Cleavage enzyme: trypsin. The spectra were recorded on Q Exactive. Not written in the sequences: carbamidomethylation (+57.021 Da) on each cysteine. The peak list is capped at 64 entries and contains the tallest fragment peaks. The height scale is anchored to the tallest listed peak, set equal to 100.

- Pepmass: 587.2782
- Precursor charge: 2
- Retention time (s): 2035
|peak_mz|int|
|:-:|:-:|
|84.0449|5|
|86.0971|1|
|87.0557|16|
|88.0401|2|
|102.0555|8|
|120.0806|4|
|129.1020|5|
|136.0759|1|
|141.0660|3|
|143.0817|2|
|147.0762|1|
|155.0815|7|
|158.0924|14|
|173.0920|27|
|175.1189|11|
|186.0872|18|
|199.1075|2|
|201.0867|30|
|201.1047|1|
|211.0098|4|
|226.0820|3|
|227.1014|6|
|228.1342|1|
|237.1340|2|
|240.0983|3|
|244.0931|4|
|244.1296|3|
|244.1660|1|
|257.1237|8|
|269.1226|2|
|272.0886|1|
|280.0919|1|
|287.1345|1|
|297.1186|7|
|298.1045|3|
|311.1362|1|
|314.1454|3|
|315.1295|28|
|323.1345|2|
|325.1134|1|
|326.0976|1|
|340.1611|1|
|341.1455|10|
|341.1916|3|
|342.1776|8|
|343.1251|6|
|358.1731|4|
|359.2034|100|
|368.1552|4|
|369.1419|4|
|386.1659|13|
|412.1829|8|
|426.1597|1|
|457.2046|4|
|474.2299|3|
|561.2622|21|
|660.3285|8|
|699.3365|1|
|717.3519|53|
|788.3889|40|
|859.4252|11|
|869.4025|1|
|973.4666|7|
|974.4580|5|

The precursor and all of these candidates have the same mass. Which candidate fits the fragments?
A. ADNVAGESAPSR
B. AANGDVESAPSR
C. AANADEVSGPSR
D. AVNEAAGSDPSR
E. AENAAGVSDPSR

Selected: E, AENAAGVSDPSR. Matches among the b and y ions: 2 for A, 5 for B, 4 for C, 4 for D and 13 for E.

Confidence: 99%
Peaks accounted for: 84.0449: Imm-E-H2O; 87.0557: Imm-N; 88.0401: Imm-D; 102.0555: Imm-E; 143.0817: int(AA); 158.0924: y1-NH3; 173.0920: a2; 175.1189: y1; 186.0872: int(NA); 201.0867: b2; 226.0820: int(EN-H2O); 228.1342: int(AGV); 244.0931: int(EN); 244.1296: int(GVS); 257.1237: int(NAA); 287.1345: a3; 297.1186: b3-H2O; 298.1045: b3-NH3; 314.1454: int(NAAG); 315.1295: b3; 341.1916: y3-H2O; 342.1776: y3-NH3; 358.1731: a4; 359.2034: y3; 368.1552: b4-H2O; 369.1419: b4-NH3; 386.1659: b4; 457.2046: b5; 474.2299: y4; 561.2622: y5; 660.3285: y6; 699.3365: y7-H2O; 717.3519: y7; 788.3889: y8; 859.4252: y9; 973.4666: y10